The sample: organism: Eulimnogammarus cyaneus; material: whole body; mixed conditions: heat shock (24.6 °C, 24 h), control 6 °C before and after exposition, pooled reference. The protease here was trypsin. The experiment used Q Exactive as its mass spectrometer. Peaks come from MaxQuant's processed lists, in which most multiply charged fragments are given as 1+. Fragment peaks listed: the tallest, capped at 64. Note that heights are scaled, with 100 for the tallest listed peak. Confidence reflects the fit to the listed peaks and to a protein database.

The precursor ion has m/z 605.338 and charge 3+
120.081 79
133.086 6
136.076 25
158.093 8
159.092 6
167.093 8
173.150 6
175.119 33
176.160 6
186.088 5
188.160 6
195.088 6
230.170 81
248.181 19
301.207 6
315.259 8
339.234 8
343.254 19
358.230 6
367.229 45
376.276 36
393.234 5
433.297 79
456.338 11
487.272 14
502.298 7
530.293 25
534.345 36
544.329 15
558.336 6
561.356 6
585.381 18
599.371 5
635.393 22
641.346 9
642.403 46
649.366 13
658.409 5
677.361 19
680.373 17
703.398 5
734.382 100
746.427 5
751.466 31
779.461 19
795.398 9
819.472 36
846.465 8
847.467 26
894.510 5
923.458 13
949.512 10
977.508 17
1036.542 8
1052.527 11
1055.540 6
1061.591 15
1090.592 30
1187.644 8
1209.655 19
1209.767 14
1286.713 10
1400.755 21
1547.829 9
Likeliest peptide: [TMT6plex]-HYFGLFGQTTGK[TMT6plex], 99%
Mods: a TMT 6/10/11-plex tag on the N-terminus and a TMT 6/10/11-plex tag on K12 | Elemental formula: C80[13C]8H130N18[15N]2O21 | Calculated monoisotopic mass: 1812.9928 Da | Backbone bonds with an ion: 9 of 11
Labelled peaks:
120.081 79 F immonium
133.086 6 none
136.076 25 Y immonium
158.093 8 internal-GQ-CO
159.092 6 none
167.093 8 none
173.150 6 none
175.119 33 none
176.160 6 none
186.088 5 internal-GQ
188.160 6 none
195.088 6 none
230.170 81 intact tag
248.181 19 none
301.207 6 none
315.259 8 none
339.234 8 a1
343.254 19 none
358.230 6 none
367.229 45 b1
376.276 36 y1
393.234 5 none
433.297 79 y2
456.338 11 none
487.272 14 none
502.298 7 a2
530.293 25 b2
534.345 36 y3
544.329 15 none
558.336 6 none
561.356 6 none
585.381 18 none
599.371 5 none
635.393 22 y4
641.346 9 none
642.403 46 none
649.366 13 a3
658.409 5 none
677.361 19 b3
680.373 17 none
703.398 5 none
734.382 100 b4
746.427 5 y5-NH3
751.466 31 none
779.461 19 none
795.398 9 none
819.472 36 a5
846.465 8 none
847.467 26 b5
894.510 5 none
923.458 13 none
949.512 10 none
977.508 17 none
1036.542 8 none
1052.527 11 none
1055.540 6 none
1061.591 15 none
1090.592 30 none
1187.644 8 none
1209.655 19 none
1209.767 14 none
1286.713 10 none
1400.755 21 none
1547.829 9 none